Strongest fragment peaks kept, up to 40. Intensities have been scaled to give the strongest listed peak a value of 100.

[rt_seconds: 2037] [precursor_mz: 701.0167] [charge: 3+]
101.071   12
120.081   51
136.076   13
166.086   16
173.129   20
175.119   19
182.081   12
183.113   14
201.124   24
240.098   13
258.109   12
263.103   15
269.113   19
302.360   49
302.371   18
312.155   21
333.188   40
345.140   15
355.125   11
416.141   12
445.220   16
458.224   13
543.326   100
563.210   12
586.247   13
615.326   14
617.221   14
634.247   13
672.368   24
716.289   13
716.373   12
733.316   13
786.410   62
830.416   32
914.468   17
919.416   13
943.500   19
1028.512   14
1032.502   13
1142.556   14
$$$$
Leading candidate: FDDNAAVLLNNQNEPIGTR
Posterior probability: 0.99
Chemical formula: C89H141N27O32
Theoretical neutral mass: 2100.0236 Da
Error: +2.2 ppm
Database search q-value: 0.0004
Protein: Large ribosomal subunit protein uL14 (rplN, Q5ZYN3)
Protein's organism: Legionella pneumophila
Precursor neutral mass: 2100.028 Da
Ion assignments:
101.071 → imm(Q)
120.081 → imm(F)
175.119 → y_1+
263.103 → b_2+
333.188 → y_3+
416.141 → internal DDNA
543.326 → y_5+
563.210 → b_5+
617.221 → b_6-NH3+
634.247 → b_6+
672.368 → y_6+
716.289 → b_7-NH3+
733.316 → b_7+
786.410 → y_7+
914.468 → y_8+
1028.512 → y_9+
1142.556 → y_10+

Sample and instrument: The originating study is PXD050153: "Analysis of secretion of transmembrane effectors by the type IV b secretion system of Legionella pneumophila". organism=Legionella pneumophila. Proteolysis: trypsin. Instrument = Q Exactive; fragmentation = HCD.